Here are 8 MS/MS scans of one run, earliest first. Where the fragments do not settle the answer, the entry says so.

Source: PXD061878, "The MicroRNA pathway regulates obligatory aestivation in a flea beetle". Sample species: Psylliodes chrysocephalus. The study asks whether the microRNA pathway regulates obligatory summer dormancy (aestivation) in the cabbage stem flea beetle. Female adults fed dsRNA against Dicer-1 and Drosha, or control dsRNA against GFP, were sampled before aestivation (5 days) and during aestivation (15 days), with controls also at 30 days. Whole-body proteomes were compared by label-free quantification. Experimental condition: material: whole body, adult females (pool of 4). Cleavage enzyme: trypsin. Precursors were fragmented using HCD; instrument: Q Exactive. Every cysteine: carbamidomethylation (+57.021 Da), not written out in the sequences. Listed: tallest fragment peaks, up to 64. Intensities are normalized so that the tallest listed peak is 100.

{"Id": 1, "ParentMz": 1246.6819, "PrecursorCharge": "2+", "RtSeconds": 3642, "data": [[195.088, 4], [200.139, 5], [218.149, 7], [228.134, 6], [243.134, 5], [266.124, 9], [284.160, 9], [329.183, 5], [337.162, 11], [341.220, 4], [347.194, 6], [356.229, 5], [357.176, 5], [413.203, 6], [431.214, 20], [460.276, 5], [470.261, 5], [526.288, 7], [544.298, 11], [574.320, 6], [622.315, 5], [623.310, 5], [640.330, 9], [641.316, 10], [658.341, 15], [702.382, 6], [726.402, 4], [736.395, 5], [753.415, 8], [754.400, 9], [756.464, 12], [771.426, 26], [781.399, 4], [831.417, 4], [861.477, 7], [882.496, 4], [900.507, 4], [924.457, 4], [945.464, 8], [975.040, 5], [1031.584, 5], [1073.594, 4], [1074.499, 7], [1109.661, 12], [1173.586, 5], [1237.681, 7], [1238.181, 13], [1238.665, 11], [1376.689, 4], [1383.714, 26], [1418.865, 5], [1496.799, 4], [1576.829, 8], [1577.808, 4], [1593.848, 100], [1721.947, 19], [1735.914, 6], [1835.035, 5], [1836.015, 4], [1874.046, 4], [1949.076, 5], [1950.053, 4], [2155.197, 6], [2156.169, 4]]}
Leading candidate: GHAAPALYAAWVENGLIPAAELKK isolated at M+2 [0.55] / GHAAPALYAAWVEN[+0.9840]GLIPAAELKK isolated at M+1 [0.05]
Either deamidation, or the instrument picked a heavier isotope.
Interpreted peaks for the leading candidate:
* 756.464 = y7
* 337.162 = b4
* 266.124 = b3
* 781.399 = b8
* 195.088 = b2

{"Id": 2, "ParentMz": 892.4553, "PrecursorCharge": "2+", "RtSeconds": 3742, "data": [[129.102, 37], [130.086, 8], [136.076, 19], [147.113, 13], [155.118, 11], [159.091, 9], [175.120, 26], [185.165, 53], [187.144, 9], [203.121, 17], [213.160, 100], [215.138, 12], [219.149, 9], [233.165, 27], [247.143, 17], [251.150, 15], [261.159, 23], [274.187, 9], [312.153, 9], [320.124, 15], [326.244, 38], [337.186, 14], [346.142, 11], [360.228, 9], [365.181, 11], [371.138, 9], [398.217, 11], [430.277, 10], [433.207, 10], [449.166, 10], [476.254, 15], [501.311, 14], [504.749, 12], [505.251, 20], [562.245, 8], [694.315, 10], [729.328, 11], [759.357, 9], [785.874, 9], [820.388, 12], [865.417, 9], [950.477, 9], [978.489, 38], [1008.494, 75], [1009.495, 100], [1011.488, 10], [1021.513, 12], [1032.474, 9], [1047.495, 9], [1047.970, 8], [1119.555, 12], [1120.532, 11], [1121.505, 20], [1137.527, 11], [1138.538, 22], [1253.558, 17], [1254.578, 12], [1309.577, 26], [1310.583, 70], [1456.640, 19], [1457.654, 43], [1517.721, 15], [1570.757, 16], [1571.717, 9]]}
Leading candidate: LVLFGDEPCSYAGVVR isolated at M+2 [0.99]
Modified residues: only the fixed ones
Backbone bonds with an ion: 9 of 15
Stretches of unproven order: L1-V2, G5-D6, P8-Y11, G13-V14
Interpreted peaks:
* 213.160 = b2
* 1009.495 = y9 M+1
* 1008.494 = y9
* 1310.583 = y12 M+1
* 185.165 = a2
* 1457.654 = y13 M+1
* 326.244 = b3
* 1309.577 = y12
* 175.120 = y1
* 1138.538 = y10 M+1
* 505.251 = y9++ M+1
* 136.076 = Imm-Y
* 1456.640 = y13
* 320.124 = FGD internal
* 501.311 = y5
* 504.749 = y9++
* 1137.527 = y10
* 433.207 = LFGD internal
* 449.166 = FGDE internal
* 430.277 = y4
* 360.228 = VLF internal
* 274.187 = y2

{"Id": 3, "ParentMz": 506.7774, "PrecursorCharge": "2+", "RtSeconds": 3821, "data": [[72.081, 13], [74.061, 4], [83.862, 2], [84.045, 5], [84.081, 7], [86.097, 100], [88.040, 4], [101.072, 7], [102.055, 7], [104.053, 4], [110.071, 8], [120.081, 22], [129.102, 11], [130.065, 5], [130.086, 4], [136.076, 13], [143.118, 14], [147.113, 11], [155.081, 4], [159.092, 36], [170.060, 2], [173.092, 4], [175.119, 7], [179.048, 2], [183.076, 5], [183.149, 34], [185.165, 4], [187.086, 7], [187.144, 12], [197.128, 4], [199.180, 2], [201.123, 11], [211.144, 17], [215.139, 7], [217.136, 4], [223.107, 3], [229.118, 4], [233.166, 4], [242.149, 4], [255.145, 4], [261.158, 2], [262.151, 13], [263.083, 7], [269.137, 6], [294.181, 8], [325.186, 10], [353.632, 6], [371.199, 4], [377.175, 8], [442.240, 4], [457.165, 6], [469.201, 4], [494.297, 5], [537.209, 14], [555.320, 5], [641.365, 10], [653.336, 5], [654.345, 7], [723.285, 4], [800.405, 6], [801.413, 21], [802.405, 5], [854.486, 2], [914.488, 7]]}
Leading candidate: EAGIFSIFK isolated at M+1 [0.60]
Interpreted peaks:
* 86.097 = Imm-L/I
* 120.081 = Imm-F
* 129.102 = y1-H2O
* 147.113 = y1
* 641.365 = y5
* 294.181 = y2
* 84.081 = Imm-K-NH3
* 102.055 = a1
* 84.045 = Imm-E-H2O
* 494.297 = y4
* 183.076 = b2-H2O
* 173.092 = a2
* 242.149 = AGI internal
* 130.086 = y1-NH3

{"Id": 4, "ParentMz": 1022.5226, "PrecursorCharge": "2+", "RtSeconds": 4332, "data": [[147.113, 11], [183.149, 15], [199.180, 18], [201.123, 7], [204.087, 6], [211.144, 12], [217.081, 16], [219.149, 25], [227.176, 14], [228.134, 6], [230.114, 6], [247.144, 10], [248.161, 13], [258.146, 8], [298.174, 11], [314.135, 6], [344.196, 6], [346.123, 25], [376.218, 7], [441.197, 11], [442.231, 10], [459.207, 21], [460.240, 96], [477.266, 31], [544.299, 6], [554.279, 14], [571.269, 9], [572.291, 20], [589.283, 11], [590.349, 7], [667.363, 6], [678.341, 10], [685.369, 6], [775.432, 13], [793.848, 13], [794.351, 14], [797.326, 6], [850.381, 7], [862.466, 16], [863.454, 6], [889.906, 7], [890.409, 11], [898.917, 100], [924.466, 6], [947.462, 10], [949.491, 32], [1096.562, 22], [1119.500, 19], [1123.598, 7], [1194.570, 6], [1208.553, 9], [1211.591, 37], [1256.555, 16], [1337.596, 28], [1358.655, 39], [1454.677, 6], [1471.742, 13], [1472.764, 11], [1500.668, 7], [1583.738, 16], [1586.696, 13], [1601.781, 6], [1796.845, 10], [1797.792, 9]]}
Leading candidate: LLSEELFDFSSGQITQTK isolated at M+1 [0.99]
Modified residues: none
Backbone bonds with an ion: 13 of 17
Stretches of unproven order: S3-E5, G12-Q13
Interpreted peaks:
* 460.240 = y4-NH3
* 1358.655 = y12
* 1211.591 = y11
* 949.491 = y9
* 477.266 = y4
* 346.123 = SEE internal
* 1096.562 = y10
* 459.207 = LSEE internal
* 572.291 = b5
* 199.180 = a2
* 217.081 = SE internal
* 1583.738 = y14-NH3
* 862.466 = y8
* 554.279 = b5-H2O
* 227.176 = b2
* 775.432 = y7
* 248.161 = y2
* 1471.742 = y13
* 147.113 = y1
* 947.462 = b8
* 201.123 = LS internal
* 376.218 = y3
* 590.349 = y5
* 544.299 = a5
* 685.369 = b6
* 230.114 = TQ internal
* 1194.570 = y11-NH3
* 667.363 = b6-H2O

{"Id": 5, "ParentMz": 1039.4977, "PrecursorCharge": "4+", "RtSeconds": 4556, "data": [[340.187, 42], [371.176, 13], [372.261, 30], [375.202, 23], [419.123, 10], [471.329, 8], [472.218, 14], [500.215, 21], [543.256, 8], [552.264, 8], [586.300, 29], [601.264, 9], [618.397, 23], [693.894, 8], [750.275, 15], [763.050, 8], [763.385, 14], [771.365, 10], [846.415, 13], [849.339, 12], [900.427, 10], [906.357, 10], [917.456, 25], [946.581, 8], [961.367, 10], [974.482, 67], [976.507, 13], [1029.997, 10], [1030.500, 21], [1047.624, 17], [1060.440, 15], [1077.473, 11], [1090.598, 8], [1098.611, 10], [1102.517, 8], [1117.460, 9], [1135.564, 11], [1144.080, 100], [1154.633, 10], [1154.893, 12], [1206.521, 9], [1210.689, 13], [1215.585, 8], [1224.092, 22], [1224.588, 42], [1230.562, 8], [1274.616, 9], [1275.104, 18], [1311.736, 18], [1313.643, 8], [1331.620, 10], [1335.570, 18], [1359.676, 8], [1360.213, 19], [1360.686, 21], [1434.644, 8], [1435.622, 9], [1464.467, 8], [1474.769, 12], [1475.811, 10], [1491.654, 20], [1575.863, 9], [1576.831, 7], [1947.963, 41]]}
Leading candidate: FNLPNPYACEEVGLTCPLEPDCTYTYTNTIFVKPK isolated at M+3 [0.99]
Modified residues: only the fixed ones
Backbone bonds with an ion: 21 of 34
Stretches of unproven order: F1-L3, P4-N5, P6-Y7, P17-E19, P20-C22, T23-Y24, N28-I30, K33-K35
Interpreted peaks:
* 1144.080 = y19++
* 974.482 = y16++
* 340.187 = PLE internal
* 1224.588 = y20++ M+1
* 1947.963 = y16
* 372.261 = y3
* 586.300 = b5
* 917.456 = b8
* 375.202 = b3
* 618.397 = y5
* 1224.092 = y20++
* 500.215 = CPLE internal
* 1030.500 = y17-NH3++
* 1491.654 = b13
* 1311.736 = y11
* 1335.570 = b11
* 1047.624 = y9
* 750.275 = PYACEE internal
* 1060.440 = b9-NH3
* 763.385 = y19+++ M+1
* 472.218 = PNPY internal
* 1210.689 = y10
* 371.176 = CPL internal
* 846.415 = b7
* 1077.473 = b9
* 1135.564 = y19-NH3++
* 419.123 = CEE internal
* 1029.997 = y17-H2O++
* 900.427 = b8-NH3
* 1274.616 = y21++
* 1206.521 = b10
* 1575.863 = y13
* 1359.676 = y23++
* 543.256 = PNPYA internal
* 552.264 = PLEPD internal
* 1434.644 = b12
* 946.581 = y8
* 471.329 = y4
* 763.050 = y19+++
* 1215.585 = y20-NH3++

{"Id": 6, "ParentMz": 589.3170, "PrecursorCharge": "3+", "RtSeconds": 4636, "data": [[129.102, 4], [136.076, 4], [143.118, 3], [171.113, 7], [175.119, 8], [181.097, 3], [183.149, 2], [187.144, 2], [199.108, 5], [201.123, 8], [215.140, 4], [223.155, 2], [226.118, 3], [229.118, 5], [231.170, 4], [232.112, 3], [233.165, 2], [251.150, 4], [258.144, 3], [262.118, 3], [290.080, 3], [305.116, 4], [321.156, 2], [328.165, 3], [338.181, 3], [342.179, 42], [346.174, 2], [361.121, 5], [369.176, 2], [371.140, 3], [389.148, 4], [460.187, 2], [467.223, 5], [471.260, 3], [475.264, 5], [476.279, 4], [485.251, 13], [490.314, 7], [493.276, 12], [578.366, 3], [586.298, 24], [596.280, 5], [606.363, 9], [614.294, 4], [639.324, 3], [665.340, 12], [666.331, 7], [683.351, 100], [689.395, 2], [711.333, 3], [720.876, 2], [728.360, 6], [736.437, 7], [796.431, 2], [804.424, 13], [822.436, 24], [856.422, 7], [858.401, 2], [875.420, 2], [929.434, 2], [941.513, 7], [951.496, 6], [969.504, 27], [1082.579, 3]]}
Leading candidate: ELIHITDFLPTFYR isolated at M+1 [0.90]
Modified residues: none
Backbone bonds with an ion: 9 of 13
Stretches of unproven order: E1-H4, T6-D7
Interpreted peaks:
* 683.351 = y5
* 342.179 = y5++
* 969.504 = b8
* 586.298 = y4
* 822.436 = b7
* 804.424 = b7-H2O
* 485.251 = y3
* 665.340 = y5-H2O
* 493.276 = b4
* 606.363 = b5
* 175.119 = y1
* 941.513 = a8
* 171.113 = PT-CO internal
* 951.496 = b8-H2O
* 199.108 = PT internal
* 475.264 = b4-H2O
* 467.223 = HITD internal
* 136.076 = Imm-Y
* 251.150 = IH internal
* 215.140 = a2
* 338.181 = y2
* 578.366 = a5
* 328.165 = PTF-H2O internal
* 1082.579 = b9
* 181.097 = PT-H2O internal
* 321.156 = y2-NH3
* 223.155 = IH-CO internal
* 689.395 = b6-H2O
* 346.174 = PTF internal
* 796.431 = y6

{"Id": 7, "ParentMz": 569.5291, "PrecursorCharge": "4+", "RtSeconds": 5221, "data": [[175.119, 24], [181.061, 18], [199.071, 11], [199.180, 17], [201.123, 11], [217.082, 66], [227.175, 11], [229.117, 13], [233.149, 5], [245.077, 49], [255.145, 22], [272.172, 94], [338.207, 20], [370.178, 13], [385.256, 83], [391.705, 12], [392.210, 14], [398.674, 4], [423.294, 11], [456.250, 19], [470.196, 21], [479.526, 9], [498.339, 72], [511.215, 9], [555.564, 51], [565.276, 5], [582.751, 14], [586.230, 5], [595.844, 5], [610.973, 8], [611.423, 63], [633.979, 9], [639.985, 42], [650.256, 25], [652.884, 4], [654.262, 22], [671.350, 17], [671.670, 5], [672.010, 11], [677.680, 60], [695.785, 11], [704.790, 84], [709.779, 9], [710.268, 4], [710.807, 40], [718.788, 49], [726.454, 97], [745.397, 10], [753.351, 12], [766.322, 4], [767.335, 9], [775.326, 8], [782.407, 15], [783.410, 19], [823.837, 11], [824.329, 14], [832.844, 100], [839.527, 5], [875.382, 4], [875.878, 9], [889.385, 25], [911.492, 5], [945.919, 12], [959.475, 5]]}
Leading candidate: DEISDLLSMEQHIDLIIPR plus a calcium ion in place of two protons (+37.947 Da), site not determined [0.90]
Interpreted peaks:
* 832.844 = b14++
* 726.454 = y6
* 272.172 = y2
* 385.256 = y3
* 498.339 = y4
* 217.082 = a2
* 611.423 = y5
* 677.680 = y17+++
* 718.788 = b12++
* 245.077 = b2
* 639.985 = y16+++
* 889.385 = b15++
* 175.119 = y1
* 255.145 = y2-NH3
* 199.180 = LL-CO internal
* 824.329 = b7
* 229.117 = ID internal
* 945.919 = b16++
* 823.837 = b14-H2O++
* 201.123 = IS internal
* 227.175 = LL internal
* 709.779 = b12-H2O++
* 610.973 = y15+++
* 775.326 = b13++
* 959.475 = y16++
* 839.527 = y7
* 565.276 = precursor-NH3++++
* 766.322 = b13-H2O++
* 710.268 = b12-NH3++

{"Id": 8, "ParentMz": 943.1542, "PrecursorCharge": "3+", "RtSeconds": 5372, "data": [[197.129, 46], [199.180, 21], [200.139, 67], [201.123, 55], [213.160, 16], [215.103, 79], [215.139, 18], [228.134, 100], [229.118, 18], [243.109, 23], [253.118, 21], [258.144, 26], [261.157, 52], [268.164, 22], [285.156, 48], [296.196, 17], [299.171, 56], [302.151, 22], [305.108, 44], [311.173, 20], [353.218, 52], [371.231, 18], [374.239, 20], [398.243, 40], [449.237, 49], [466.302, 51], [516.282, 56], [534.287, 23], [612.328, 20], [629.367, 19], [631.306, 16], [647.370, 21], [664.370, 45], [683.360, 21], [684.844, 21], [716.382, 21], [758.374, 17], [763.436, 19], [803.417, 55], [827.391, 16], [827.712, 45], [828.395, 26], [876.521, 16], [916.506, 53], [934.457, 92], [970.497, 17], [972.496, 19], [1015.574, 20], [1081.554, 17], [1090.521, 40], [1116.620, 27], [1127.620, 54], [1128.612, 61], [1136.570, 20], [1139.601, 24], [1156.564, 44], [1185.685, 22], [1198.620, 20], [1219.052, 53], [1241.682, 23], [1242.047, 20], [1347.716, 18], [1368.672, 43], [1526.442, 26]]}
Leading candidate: LYSVAIPGFLTN[+0.9840]GGDGFTVLSDNLINK isolated at M+1 [0.90]
Modified residues: deamidation on N12
Backbone bonds with an ion: 9 of 26
Stretches of unproven order: L1-A5, P7-F17, D22-L24, N26-K27
Interpreted peaks:
* 516.282 = b5-H2O
* 803.417 = y7
* 916.506 = y8
* 261.157 = y2
* 1090.521 = y21++
* 1116.620 = y10
* 534.287 = b5
* 647.370 = b6
* 716.382 = y6
* 1015.574 = y9
* 374.239 = y3
* 629.367 = b6-H2O
* 1081.554 = y21-H2O++